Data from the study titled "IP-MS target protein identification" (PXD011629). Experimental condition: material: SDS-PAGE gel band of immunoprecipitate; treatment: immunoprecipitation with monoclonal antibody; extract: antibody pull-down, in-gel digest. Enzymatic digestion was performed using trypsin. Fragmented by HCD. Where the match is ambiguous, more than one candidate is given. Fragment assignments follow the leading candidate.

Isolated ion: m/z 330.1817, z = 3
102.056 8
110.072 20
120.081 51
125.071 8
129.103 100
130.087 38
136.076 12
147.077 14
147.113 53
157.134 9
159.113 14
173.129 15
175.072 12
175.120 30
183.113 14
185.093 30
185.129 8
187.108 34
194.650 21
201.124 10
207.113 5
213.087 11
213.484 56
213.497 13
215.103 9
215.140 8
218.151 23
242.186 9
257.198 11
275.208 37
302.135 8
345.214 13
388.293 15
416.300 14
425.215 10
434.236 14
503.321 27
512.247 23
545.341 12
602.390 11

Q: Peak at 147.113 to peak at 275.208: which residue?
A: A difference of 128.095 is observed; it matches lysine (K), residue mass 128.095.

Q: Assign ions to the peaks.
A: y_1 +K = 147.113, y_2 +K = 275.208, y_3 +I = 388.293, y_3++ = 194.650, y_4 +D = 503.321, y_5 +V = 602.390, y_6++ +S = 345.214, b_2 +DP = 213.087, y_1-H2O = 129.103, y_1-NH3 = 130.087, y_2-H2O = 257.198, a_2 = 185.093, SVD internal = 302.135

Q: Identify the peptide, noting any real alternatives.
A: {"DPSSVDIKK": "confident"}

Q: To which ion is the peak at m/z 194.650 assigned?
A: The signal at m/z 194.650 corresponds to y_3++, namely the last 3 residues (IKK), charge 2+.

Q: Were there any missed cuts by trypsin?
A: Number missed: 1, directly after K8.

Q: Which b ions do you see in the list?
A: b2.

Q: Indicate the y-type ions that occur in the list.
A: y1, y2, y3, y4, y5 and y6.